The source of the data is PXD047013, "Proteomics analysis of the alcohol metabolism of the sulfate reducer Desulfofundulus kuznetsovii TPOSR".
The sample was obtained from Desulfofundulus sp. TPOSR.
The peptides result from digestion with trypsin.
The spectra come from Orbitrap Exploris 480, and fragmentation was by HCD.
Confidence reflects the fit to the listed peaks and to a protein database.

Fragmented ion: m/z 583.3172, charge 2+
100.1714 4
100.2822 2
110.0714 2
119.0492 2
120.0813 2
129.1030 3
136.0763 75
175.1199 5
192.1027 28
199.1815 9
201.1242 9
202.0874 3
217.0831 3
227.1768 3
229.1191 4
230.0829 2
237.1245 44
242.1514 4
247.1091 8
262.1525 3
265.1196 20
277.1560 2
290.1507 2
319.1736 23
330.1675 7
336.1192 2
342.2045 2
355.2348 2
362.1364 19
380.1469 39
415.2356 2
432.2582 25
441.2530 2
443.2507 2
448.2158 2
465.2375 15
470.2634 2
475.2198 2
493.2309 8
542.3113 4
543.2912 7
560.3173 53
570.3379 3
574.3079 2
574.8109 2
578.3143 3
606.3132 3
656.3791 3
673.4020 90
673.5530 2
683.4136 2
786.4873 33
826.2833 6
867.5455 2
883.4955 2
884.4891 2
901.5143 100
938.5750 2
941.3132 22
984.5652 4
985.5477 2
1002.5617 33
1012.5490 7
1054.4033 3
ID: YTDILQIGSR
Conf.: 0.99
Modifications: none
Elemental formula: C51H84N14O17
Monoisotopic mass: 1164.6139 Da
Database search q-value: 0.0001
Source protein: 3-deoxy-D-arabinoheptulosonate-7-phosphate synthase (SAMN02745219_02015, A0A1M6HH68)
Residues: 112-121
Observed mass: 1164.620 Da
Order not shown by the fragments: none
Fragment assignments:
100.1714 4 none
100.2822 2 none
110.0714 2 none
119.0492 2 none
120.0813 2 none
129.1030 3 none
136.0763 75 immonium Y
175.1199 5 y1
192.1027 28 none
199.1815 9 IL-CO internal
201.1242 9 DI-CO internal
202.0874 3 none
217.0831 3 TD internal
227.1768 3 IL internal
229.1191 4 DI internal
230.0829 2 none
237.1245 44 a2
242.1514 4 LQ internal
247.1091 8 b2-H2O
262.1525 3 y2
265.1196 20 b2
277.1560 2 none
290.1507 2 none
319.1736 23 y3
330.1675 7 TDI internal
336.1192 2 none
342.2045 2 DIL internal
355.2348 2 ILQ internal
362.1364 19 b3-H2O
380.1469 39 b3
415.2356 2 y4-NH3
432.2582 25 y4
441.2530 2 none
443.2507 2 TDIL internal
448.2158 2 none
465.2375 15 a4
470.2634 2 DILQ internal
475.2198 2 b4-H2O
493.2309 8 b4
542.3113 4 y5-H2O
543.2912 7 y5-NH3
560.3173 53 y5
570.3379 3 none
574.3079 2 parent-H2O²⁺
574.8109 2 parent-H2O²⁺ iso1
578.3143 3 none
606.3132 3 b5
656.3791 3 y6-NH3
673.4020 90 y6
673.5530 2 none
683.4136 2 none
786.4873 33 y7
826.2833 6 none
867.5455 2 none
883.4955 2 y8-H2O
884.4891 2 y8-NH3
901.5143 100 y8
938.5750 2 none
941.3132 22 none
984.5652 4 none
985.5477 2 none
1002.5617 33 y9
1012.5490 7 none
1054.4033 3 none